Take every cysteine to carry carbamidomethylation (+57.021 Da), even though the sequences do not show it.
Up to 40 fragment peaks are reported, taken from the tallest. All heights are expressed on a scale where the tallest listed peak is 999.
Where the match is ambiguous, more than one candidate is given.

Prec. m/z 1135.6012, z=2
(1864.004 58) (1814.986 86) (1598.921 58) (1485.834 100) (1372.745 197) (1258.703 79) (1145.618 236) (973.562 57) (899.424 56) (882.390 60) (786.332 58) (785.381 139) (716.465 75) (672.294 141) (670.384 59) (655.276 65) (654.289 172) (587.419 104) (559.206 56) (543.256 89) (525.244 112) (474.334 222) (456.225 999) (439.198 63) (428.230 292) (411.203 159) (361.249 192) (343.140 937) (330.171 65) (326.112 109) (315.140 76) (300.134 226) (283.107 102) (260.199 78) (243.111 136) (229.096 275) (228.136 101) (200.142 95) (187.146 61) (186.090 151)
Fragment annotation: 260.199 -> y2 +IK, 361.249 -> y3 +T, 474.334 -> y4 +L, 587.419 -> y5 +I, 716.465 -> y6 +E, 973.562 -> y8 +QE, 1145.618 -> y10 +GD, 1258.703 -> y11 +L, 1372.745 -> y12 +N, 1485.834 -> y13 +I, 1598.921 -> y14 +L, 1814.986 -> y16 +SE, 672.294 -> b6, 785.381 -> b7 +L, 654.289 -> b6-H2O, 200.142 -> NI-CO internal, 228.136 -> NI internal, 330.171 -> ISE internal
Proposed peptide: [Acetyl]-GQ[Deamidated]NISELINLGDQEEILTIK (prob. 70%) / [Acetyl]-GQN[Deamidated]ISELINLGDQEEILTIK (prob. 30%)
These differ only in where the modification sits.
Measured neutral mass: 2269.188 Da

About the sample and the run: The origin of the sample is Borreliella burgdorferi. Recorded for this sample: strain: B31; time: stationary phase; method: Q Exactive.